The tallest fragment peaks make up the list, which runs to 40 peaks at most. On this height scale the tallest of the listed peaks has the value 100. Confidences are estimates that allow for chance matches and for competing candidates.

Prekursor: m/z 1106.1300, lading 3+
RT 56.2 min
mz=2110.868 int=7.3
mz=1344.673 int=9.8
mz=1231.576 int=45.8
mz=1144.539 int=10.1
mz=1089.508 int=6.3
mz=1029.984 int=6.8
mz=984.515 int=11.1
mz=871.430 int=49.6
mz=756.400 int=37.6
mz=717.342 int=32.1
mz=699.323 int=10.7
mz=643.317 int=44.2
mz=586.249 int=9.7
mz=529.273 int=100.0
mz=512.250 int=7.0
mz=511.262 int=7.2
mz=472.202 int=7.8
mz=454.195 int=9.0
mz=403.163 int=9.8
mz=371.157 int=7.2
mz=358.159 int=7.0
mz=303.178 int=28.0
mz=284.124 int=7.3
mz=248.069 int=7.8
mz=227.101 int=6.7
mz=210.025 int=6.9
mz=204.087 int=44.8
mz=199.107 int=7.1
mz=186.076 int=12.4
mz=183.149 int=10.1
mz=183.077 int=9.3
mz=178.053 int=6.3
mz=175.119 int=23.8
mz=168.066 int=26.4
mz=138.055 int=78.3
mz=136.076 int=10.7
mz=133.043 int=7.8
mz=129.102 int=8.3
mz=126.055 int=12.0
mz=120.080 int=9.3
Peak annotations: 175.119 [y1+] | 303.178 [y2+] | 529.273 [y4+] | 643.317 [y5+] | 756.400 [y6+] | 871.430 [y7+] | 984.515 [y8+] | 1144.539 [y9+] | 1231.576 [y10+] | 717.342 [b7+] | 511.262 [y4-H2O+] | 512.250 [y4-NH3+] | 183.077 [b2-H2O+] | 284.124 [b3-H2O+] | 371.157 [b4-H2O+] | 472.202 [b5-H2O+] | 586.249 [b6-H2O+] | 199.107 [int(PE-CO)] | 227.101 [int(PE)] | 248.069 [int(SC(+57.02))] | 403.163 [int(IC(+57.02)E)] | 133.043 [C(cam) immonium]
Interpretation: (+42.01)-ASTSTNIC(+57.02)ELC(+57.02)TC(+57.02)GDEMLSC(+57.02)IDLNPEQR, 90%
Formula: C130H214N38O53S5 | Precursor error: -4.2 ppm | Explained intensity: 63% | Bonds covered: 10 of 27 | Measured neutral mass: 3315.368 Da

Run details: This sample is of Homo sapiens origin. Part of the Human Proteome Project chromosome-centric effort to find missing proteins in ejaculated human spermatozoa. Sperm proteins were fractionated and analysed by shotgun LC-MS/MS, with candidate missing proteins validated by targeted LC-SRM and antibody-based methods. Sample conditions: material: ejaculated spermatozoa. Protein cleavage by trypsin. Dissociation method: HCD.